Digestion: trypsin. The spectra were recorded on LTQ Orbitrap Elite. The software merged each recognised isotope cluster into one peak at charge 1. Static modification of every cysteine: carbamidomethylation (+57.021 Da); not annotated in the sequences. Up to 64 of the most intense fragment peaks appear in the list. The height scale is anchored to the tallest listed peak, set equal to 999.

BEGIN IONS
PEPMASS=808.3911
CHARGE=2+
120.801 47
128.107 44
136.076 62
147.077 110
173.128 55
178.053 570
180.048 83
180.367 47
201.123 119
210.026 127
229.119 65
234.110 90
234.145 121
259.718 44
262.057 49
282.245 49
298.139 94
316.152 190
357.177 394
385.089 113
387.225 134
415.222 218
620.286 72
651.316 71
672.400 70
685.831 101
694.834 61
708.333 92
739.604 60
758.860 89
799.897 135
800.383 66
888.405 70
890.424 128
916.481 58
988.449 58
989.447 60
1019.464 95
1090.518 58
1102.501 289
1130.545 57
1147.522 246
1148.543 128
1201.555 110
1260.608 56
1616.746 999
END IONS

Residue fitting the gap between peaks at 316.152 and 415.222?
Delta = 99.070; match: valine (V) (residue mass 99.068).

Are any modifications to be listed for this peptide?
No, nothing to report.

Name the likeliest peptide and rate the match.
  VTDVVNTCHDAGISK, high

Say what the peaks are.
| m/z | ion |
|---|---|
| 234.145 | y(2) |
| 988.449 | y(9) |
| 1102.501 | y(10) |
| 1201.555 | y(11) |
| 708.333 | y(13)++ |
| 758.860 | y(14)++ |
| 201.123 | b(2) |
| 316.152 | b(3) |
| 415.222 | b(4) |
| 387.225 | y(4)-NH3 |
| 298.139 | b(3)-H2O |
| 173.128 | a(2) |
| 357.177 | int(DAGI) |
| 989.447 | y(9) iso1 |

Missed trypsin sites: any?
There are none.

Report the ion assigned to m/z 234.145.
Ion y(2) is the peak at m/z 234.145: the last 2 residues (SK), charge 1+.

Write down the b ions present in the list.
b2, b3 and b4.

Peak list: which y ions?
y2, y9, y10, y11, y13 and y14.